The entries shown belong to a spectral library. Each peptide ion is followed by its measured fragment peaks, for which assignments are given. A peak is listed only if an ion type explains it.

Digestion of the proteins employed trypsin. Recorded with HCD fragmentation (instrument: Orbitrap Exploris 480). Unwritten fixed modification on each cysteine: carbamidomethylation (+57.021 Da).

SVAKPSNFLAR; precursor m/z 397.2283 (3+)
159.113|100 [a2+]
804.435|72 [y7+]
402.721|22 [y7++]
187.107|17 [b2+]
120.080|16 [imm F]
359.239|15 [y3+]
246.156|12 [y2+]
707.386|8 [y6+]
175.120|7 [y1+]
506.304|6 [y4+]
787.414|6 [y7-NH3+]
Chance of being right: 0.99

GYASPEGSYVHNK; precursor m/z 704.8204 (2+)
1030.481|100 [y9+]
515.744|66 [y9++]
221.091|42 [b2+]
292.128|36 [b3+]
193.097|34 [a2+]
559.265|33 [y10++]
804.387|32 [y7+]
695.836|24 [parent-H2O++]
129.102|21 [y1-H2O+]
147.112|18 [y1+]
1117.511|17 [y10+]
159.076|16 [int. AS]
933.429|15 [y8+]
379.162|14 [b4+]
136.075|12 [imm Y]
261.155|12 [y2+]
1188.543|10 [y11+]
660.332|9 [y5+]
747.364|8 [y6+]
585.772|6 [y11-H2O++]
Chance of being right: 0.90

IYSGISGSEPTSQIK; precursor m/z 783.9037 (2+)
1033.514|100 [y10+]
249.159|58 [a2+]
1290.651|51 [y13+]
673.387|41 [y6+]
946.482|40 [y9+]
136.075|32 [imm Y]
277.154|29 [b2+]
421.207|19 [b4+]
1203.620|18 [y12+]
506.297|14 [a5+]
393.213|12 [a4+]
889.461|12 [y8+]
258.144|12 [int. SGI]
403.197|11 [b4-H2O+]
1146.594|10 [y11+]
364.186|9 [b3+]
371.228|8 [y3-NH3+]
802.429|8 [y7+]
534.291|6 [b5+]
147.112|6 [y1+]
1015.505|6 [y10-H2O+]
775.402|6 [parent-H2O++ iso1]
774.898|6 [parent-H2O++]
475.288|5 [y4+]
308.123|5 [int. YSG]
251.102|5 [int. YS]
290.113|5 [int. YSG-H2O]
260.197|4 [y2+]
1453.723|4 [y14+]
1272.641|3 [y13-H2O+]
727.861|3 [y14++ iso1]
129.102|3 [y1-H2O+]
645.827|3 [y13++]
388.254|3 [y3+]
527.279|3 [int. PTSQI]
414.196|3 [int. PTSQ]
727.358|3 [y14++]
636.825|3 [y13-H2O++]
621.325|2 [b6+]
517.266|2 [y10++]
718.354|2 [y14-H2O++]
130.086|2 [y1-NH3+]
576.335|2 [y5+]
516.281|2 [b5-H2O+]
603.314|2 [b6-H2O+]
Chance of being right: 0.99

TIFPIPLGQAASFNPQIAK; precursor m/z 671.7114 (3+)
187.143|100 [a2+]
215.138|66 [b2+]
120.080|57 [imm F]
904.487|45 [y8+]
721.390|38 [y14++]
129.102|35 [y1-H2O+]
975.525|35 [y9+]
147.112|32 [y1+]
101.071|27 [imm Q]
817.454|23 [y7+]
669.391|21 [b6+]
218.150|20 [y2+]
1046.565|19 [y10+]
396.223|15 [int. PLGQ]
362.205|15 [b3+]
900.489|13 [y17++ iso1]
467.256|11 [int. PLGQA]
130.086|11 [y1-NH3+]
899.994|11 [y17++]
Chance of being right: 0.99

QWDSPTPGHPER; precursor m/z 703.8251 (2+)
695.316|100 [parent-NH3++]
694.819|85 [parent-H2O++]
692.346|52 [y6+]
890.445|51 [y8+]
1092.505|39 [y10+]
401.214|32 [y3+]
977.477|28 [y9+]
287.149|19 [a2+]
298.117|11 [b2-NH3+]
489.242|11 [y9++]
413.145|10 [b3-NH3+]
500.177|9 [b4-NH3+]
175.118|9 [y1+]
412.160|9 [b3-H2O+]
989.412|8 [b9-NH3+]
315.144|8 [b2+]
793.393|8 [y7+]
499.192|7 [b4-H2O+]
445.726|7 [y8++]
346.676|7 [y6++]
297.133|6 [b2-H2O+]
171.112|5 [int. PT-CO]
430.171|5 [b3+]
101.071|5 [a1+]
1006.433|5 [b9+]
199.107|5 [int. PT]
538.271|4 [y4+]
175.071|4 [int. DS-CO]
517.203|4 [b4+]
595.294|4 [y5+]
698.279|4 [b6-NH3+]
639.794|3 [y11++]
988.427|3 [b9-H2O+]
697.292|3 [b6-H2O+]
1278.579|3 [y11+]
546.758|3 [y10++]
436.721|2 [y8-H2O++]
203.066|2 [int. DS]
715.304|2 [b6+]
1075.481|2 [y10-NH3+]
1215.512|2 [b11-NH3+]
872.432|2 [y8-H2O+]
110.071|2 [imm H]
960.448|2 [y9-NH3+]
Chance of being right: 0.99